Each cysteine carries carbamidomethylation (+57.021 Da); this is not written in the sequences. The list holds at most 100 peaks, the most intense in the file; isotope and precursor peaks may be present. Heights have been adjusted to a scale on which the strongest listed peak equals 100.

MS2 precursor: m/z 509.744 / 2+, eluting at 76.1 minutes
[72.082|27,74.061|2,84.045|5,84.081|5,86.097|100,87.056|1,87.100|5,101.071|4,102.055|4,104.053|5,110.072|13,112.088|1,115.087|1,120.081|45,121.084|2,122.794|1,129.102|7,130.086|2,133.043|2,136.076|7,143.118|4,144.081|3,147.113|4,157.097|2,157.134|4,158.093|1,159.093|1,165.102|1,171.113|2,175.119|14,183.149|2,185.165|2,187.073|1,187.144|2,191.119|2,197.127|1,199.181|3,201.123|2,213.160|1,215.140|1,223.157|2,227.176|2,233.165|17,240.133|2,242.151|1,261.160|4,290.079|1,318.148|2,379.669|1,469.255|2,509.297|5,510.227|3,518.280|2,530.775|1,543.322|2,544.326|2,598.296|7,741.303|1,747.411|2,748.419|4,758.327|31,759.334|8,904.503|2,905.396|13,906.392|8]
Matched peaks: 175.119 [y1]; 469.255 [y3]; 598.296 [y4]; 758.327 [y5]; 379.669 [y5²⁺]; 905.396 [y6]; 261.160 [b2]; 158.093 [y1-NH3]; 741.303 [y5-NH3]; 233.165 [a2]; 290.079 [int. CE]; 84.045 [Imm-E-H2O]; 86.097 [Imm-L/I]; 102.055 [Imm-E]; 112.088 [Imm-R-NH3]; 120.081 [Imm-F]; 133.043 [Imm-C(cam)]; 87.100 [Imm-L/I iso1]; 121.084 [Imm-F iso1]; 759.334 [y5 iso1]; 906.392 [y6 iso1]
Ranking:
1) IFCEFFR (probable)
Modifications: only the fixed ones
Chemical formula: C49H67N11O11S
Theoretical neutral mass: 1017.4742 Da
Explained intensity: 65%
Bond coverage: 5 of 6
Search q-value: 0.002
Precursor neutral mass: 1017.473 Da
Order not shown by the fragments: none

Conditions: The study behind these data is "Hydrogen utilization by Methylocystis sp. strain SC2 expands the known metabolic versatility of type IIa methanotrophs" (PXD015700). The sample was prepared from Methylocystis hydrogenophila. Cell pellets lysed by sonication in 2% sodium deoxycholate with TCEP at 95 °C, alkylated with iodoacetamide, digested with LysC and trypsin, SDC removed with TFA, C18 desalted; label-free LC-MS/MS on Q Exactive. Conditions of this sample: strain: SC2; material: cells. Protease: trypsin. Instrument of acquisition: Q Exactive.